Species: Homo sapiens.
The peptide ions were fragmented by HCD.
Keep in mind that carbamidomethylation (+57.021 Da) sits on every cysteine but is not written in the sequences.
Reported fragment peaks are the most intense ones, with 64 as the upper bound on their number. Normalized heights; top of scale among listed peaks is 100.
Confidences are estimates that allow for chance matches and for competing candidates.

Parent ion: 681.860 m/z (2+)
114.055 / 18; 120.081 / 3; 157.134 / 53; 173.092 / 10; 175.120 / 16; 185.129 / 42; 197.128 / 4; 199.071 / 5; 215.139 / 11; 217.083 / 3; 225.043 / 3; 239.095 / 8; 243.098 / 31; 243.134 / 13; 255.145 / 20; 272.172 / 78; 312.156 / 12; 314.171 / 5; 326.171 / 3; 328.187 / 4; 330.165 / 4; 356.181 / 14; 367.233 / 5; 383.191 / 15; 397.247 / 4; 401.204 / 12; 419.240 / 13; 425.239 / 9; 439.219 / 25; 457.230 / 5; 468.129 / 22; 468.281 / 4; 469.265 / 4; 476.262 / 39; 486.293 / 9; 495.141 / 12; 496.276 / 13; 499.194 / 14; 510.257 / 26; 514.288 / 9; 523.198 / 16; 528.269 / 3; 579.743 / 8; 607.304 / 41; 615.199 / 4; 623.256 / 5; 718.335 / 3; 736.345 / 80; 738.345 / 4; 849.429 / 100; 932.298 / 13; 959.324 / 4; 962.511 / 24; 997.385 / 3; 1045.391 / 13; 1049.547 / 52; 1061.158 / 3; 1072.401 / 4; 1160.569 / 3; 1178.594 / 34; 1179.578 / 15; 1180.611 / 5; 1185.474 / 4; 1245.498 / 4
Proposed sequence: ALESLIEMGFPR (high)
Mods: none
Theoretical neutral mass: 1361.7013 Da
Explained intensity: 68%
Backbone bonds with an ion: 10 of 11
Source protein: UBX domain-containing protein 1 (UBXN1, Q04323)
Position in protein: 6-17
Precursor neutral mass: 1361.705 Da
Labelled peaks:
114.055 / 18 <none>; 120.081 / 3 <F immonium>; 157.134 / 53 <a2>; 173.092 / 10 <none>; 175.120 / 16 <y1>; 185.129 / 42 <b2>; 197.128 / 4 <none>; 199.071 / 5 <int ES-H2O>; 215.139 / 11 <int LE-CO>; 217.083 / 3 <int ES>; 225.043 / 3 <none>; 239.095 / 8 <none>; 243.098 / 31 <none>; 243.134 / 13 <int LE>; 255.145 / 20 <y2-NH3>; 272.172 / 78 <y2>; 312.156 / 12 <int LES-H2O>; 314.171 / 5 <b3>; 326.171 / 3 <none>; 328.187 / 4 <none>; 330.165 / 4 <int LES>; 356.181 / 14 <none>; 367.233 / 5 <none>; 383.191 / 15 <b4-H2O>; 397.247 / 4 <none>; 401.204 / 12 <b4>; 419.240 / 13 <y3>; 425.239 / 9 <none>; 439.219 / 25 <none>; 457.230 / 5 <none>; 468.129 / 22 <none>; 468.281 / 4 <none>; 469.265 / 4 <none>; 476.262 / 39 <y4>; 486.293 / 9 <a5>; 495.141 / 12 <none>; 496.276 / 13 <b5-H2O>; 499.194 / 14 <none>; 510.257 / 26 <none>; 514.288 / 9 <b5>; 523.198 / 16 <none>; 528.269 / 3 <none>; 579.743 / 8 <none>; 607.304 / 41 <y5>; 615.199 / 4 <none>; 623.256 / 5 <none>; 718.335 / 3 <y6-H2O>; 736.345 / 80 <y6>; 738.345 / 4 <none>; 849.429 / 100 <y7>; 932.298 / 13 <none>; 959.324 / 4 <none>; 962.511 / 24 <y8>; 997.385 / 3 <none>; 1045.391 / 13 <none>; 1049.547 / 52 <y9>; 1061.158 / 3 <none>; 1072.401 / 4 <none>; 1160.569 / 3 <y10-H2O>; 1178.594 / 34 <y10>; 1179.578 / 15 <none>; 1180.611 / 5 <none>; 1185.474 / 4 <none>; 1245.498 / 4 <none>